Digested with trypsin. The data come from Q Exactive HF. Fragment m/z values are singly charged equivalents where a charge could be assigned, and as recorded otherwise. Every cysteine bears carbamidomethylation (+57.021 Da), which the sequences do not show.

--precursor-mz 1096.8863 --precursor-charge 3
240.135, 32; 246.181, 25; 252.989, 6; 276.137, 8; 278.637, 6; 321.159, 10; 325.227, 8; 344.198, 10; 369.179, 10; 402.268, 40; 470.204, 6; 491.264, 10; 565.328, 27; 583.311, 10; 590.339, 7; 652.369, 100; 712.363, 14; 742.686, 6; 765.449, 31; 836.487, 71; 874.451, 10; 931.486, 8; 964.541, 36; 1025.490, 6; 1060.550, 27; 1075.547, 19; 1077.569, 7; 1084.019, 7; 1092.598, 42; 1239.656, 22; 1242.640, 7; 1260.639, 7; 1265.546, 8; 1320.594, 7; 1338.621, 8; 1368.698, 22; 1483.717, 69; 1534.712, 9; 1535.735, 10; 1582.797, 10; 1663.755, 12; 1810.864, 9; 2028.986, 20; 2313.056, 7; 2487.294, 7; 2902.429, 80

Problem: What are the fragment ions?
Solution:
- 246.181: y(2)
- 402.268: y(4)
- 565.328: y(5)
- 652.369: y(6)
- 765.449: y(7)
- 836.487: y(8)
- 964.541: y(9)
- 1092.598: y(10)
- 1239.656: y(11)
- 1368.698: y(12)
- 1483.717: y(13)
- 1582.797: y(14)
- 2028.986: y(20)
- 2902.429: y(27)
- 583.311: b(5)
- 1260.639: b(10)
- 1025.490: b(19)++
- 1810.864: y(17)-NH3
- 369.179: b(3)-H2O
- 712.363: b(6)-H2O
- 1242.640: b(10)-H2O
- 344.198: int. PVF
- 491.264: int. PVFF

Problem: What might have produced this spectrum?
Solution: EEKPVFFVFHGGSGSTVDEFQQAISYGVVK [0.99]

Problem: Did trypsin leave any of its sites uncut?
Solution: It has none.

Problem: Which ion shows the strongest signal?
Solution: It is y(6) at m/z 652.369: the last 6 residues (SYGVVK), charge 1+.

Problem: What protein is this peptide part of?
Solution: Fructose-bisphosphate aldolase (BJF96_g46, A0A2J8D910), residues 259 to 288.